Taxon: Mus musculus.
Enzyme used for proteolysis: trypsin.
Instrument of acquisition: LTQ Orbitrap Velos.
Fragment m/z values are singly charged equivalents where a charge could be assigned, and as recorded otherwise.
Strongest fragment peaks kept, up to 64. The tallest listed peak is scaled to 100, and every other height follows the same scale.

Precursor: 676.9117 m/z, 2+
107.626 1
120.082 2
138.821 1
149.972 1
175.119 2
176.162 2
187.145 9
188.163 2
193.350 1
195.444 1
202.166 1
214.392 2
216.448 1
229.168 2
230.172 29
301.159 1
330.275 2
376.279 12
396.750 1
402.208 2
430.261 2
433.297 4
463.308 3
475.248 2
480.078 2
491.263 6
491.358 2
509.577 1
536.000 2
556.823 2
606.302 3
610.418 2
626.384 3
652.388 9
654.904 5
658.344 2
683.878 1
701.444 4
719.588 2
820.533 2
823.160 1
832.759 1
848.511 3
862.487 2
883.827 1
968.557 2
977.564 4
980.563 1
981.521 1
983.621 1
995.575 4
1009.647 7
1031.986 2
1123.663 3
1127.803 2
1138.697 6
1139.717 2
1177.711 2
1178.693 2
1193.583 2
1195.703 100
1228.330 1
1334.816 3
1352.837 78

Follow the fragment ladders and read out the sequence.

For the precursor at m/z 676.9117 in charge state 2+, the neutral mass is 1351.809 Da.

y ions in order from the C-terminus, measured from water plus a proton (19.018):
y1 376.279: +357.261 = K(+229.16)
y3 652.388: +276.109 = a gap (could be E + F, in either order)
y4 1009.647: +357.259 = K(+229.16)
y5 1138.697: +129.050 = E
Delta (MH+ - last y): 214.12 = a gap (could be L/I + T, in either order)

b series, N-terminal end first, starting from the mass of a proton (1.007):
b ion 701.444: +700.437 = a gap, left open
b ion 848.511: +147.067 = F
b ion 977.564: +129.053 = E
The last b ion falls 357.24 short of MH+ minus water, which corresponds to K(+229.16)

Reading, N- to C-terminus: <214.12>EK(+229.16)FEK(+229.16) (unresolved stretches are given as masses).

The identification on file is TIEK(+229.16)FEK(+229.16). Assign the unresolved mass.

The gap of 214.12 is TI, calculated 214.132.
Whole peptide: calculated 1351.812 Da, measured 1351.809.

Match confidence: confident
What each peak is: 120.082: F immonium | 187.145: a2 | 230.172: cleaved tag | 376.279: y1 | 626.384: y6(2+) | 652.388: y3 | 701.444: b4 | 848.511: b5 | 977.564: b6 | 1009.647: y4 | 1138.697: y5